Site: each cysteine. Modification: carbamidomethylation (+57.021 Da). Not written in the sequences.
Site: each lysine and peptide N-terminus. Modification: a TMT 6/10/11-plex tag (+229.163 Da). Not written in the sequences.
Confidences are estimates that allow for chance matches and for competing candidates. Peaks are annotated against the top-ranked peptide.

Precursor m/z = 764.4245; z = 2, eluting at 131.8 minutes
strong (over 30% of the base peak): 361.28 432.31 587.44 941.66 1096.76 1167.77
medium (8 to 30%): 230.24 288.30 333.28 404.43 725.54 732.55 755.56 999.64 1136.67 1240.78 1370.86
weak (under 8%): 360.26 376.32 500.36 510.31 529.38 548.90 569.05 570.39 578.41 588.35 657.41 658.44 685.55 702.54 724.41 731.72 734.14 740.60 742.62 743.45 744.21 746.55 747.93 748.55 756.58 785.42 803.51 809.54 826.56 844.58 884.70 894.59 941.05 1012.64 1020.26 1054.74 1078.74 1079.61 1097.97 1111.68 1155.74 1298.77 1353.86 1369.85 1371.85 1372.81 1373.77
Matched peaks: 288.30 y2 +LR | 587.44 y5 +LGE | 702.54 y6 +D | 803.51 y7 +T | 999.64 y9 +PV | 500.36 y9^2+ | 1096.76 y10 +P | 548.90 y10^2+ | 1167.77 y11 +A | 361.28 b1 +M | 432.31 b2 +A | 529.38 b3 +P | 725.54 b5 +PV | 826.56 b6 +T | 941.66 b7 +D | 1054.74 b8 +L | 1111.68 b9 +G | 1240.78 b10 +E | 1353.86 b11 +L | 570.39 y5-17 | 685.55 y6-17 | 1078.74 y10-18 | 1079.61 y10-17 | 333.28 a1 | 404.43 a2 | 755.56 precursor-18^2+ | 588.35 y5 isotope
Putative peptide: MAPPVTDLGELR (confidence 0.99)
Mods: only the fixed ones
Precursor error: +1.0 ppm
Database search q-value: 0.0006
Protein match: Oxygen-dependent coproporphyrinogen-III oxidase, mitochondrial (CPOX, P36551)
Location: 131-142
Taxon: Homo sapiens
Peptide ends: one end was not made by the enzyme
Stretches of unproven order: P4-V5

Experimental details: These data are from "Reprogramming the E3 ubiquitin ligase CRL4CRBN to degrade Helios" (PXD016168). Sample organism: Homo sapiens. Sample details: run type: fraction series; strain: Jurkat; material: cells; health: T-cell acute lymphoblastic leukemia cell line; time: 4 hours; tmt channels: vehicle (DMSO) x3, ALV1 1 µM, ALV2 1 µM; fraction: 20. The protease here was trypsin. MS instrument: Orbitrap Fusion Lumos | fragmentation: CID. Fragments were measured at unit resolution, so match them within 0.5 m/z.